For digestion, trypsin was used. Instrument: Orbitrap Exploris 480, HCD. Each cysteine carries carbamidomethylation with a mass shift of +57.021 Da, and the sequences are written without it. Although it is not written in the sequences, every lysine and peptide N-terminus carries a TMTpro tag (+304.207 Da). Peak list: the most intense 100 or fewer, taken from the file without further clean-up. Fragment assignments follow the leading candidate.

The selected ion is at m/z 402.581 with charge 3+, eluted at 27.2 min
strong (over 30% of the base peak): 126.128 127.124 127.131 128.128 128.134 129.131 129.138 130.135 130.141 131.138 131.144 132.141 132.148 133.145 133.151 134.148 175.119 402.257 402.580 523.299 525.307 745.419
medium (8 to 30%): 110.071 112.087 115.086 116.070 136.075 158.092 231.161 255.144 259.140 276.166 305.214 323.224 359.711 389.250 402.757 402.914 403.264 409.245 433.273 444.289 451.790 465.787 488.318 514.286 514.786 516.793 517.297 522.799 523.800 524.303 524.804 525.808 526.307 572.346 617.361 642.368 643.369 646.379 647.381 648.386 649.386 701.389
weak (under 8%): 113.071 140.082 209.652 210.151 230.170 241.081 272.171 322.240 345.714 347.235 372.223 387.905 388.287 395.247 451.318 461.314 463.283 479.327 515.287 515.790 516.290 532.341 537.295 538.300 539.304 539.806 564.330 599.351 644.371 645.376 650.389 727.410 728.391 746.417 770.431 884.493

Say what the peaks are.
175.119: y(1) +R, 276.166: y(2) +T, 389.250: y(3) +L, 488.318: y(4) +V, 617.361: y(5) +E, 745.419: y(6) +Q, 461.314: b(1) +R, 231.161: b(1)²⁺, 359.711: b(3)²⁺ +QE, 409.245: b(4)²⁺ +V, 465.787: b(5)²⁺ +L, 158.092: y(1)-NH3, 259.140: y(2)-NH3, 372.223: y(3)-NH3, 599.351: y(5)-H2O, 727.410: y(6)-H2O, 728.391: y(6)-NH3, 572.346: b(2)-NH3, 701.389: b(3)-NH3, 402.580: precursor³⁺, 112.087: R-NH3 immonium, 305.214: whole tag, 126.128: reporter ion, 127.124: reporter ion, 127.131: reporter ion, 128.128: reporter ion, 128.134: reporter ion, 129.131: reporter ion, 129.138: reporter ion, 130.135: reporter ion, 130.141: reporter ion, 131.138: reporter ion, 131.144: reporter ion, 132.141: reporter ion, 132.148: reporter ion, 133.145: reporter ion, 133.151: reporter ion, 134.148: reporter ion, 402.914: precursor³⁺ isotope, 746.417: y(6) isotope

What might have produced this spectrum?
RQEVLTR
Chance of being right: 0.99